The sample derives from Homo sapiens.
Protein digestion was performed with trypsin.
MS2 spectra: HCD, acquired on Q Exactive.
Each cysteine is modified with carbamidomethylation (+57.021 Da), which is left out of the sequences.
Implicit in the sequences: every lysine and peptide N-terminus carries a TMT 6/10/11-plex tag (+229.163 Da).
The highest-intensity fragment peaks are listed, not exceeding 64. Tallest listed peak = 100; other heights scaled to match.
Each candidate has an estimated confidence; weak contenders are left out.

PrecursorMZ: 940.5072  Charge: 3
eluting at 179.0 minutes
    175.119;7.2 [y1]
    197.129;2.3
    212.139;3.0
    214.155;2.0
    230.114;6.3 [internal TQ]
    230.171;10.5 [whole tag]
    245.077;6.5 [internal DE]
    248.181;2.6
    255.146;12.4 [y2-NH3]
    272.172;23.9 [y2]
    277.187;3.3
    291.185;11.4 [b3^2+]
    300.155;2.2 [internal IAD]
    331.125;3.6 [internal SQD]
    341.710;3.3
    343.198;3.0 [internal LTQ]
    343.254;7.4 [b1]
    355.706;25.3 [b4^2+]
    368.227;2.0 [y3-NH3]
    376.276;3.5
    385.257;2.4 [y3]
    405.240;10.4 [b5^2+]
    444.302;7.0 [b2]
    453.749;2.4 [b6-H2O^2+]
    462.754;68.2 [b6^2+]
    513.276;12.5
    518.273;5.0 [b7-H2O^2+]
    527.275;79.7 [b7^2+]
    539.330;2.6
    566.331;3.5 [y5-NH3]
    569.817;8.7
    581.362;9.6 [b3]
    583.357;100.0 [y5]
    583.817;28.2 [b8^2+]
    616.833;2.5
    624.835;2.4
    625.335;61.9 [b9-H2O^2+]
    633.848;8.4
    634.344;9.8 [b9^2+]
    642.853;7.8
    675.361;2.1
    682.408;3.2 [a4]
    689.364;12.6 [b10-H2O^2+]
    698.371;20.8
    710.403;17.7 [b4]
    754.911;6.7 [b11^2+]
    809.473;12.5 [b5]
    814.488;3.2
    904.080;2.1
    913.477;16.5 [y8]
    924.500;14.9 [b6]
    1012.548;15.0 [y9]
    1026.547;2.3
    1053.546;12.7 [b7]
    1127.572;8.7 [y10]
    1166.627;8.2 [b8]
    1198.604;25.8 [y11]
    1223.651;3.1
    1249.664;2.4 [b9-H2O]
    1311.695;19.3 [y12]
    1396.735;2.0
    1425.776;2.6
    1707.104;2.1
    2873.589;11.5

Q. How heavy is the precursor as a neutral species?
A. Take the m/z, subtract 1.00728, multiply what remains by 3, and you get 2818.500 Da.

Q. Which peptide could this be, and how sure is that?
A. ITHEVDELTQIIADVSQDPTLPR
Assignment confidence: 99%

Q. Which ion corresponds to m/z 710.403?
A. m/z 710.403 represents b4, namely the first 4 residues (ITHE), charge 1+.

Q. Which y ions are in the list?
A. y1, y2, y3, y5, y8, y9, y10, y11 and y12.

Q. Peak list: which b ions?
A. b1, b2, b3, b4, b5, b6, b7, b8, b9 and b11.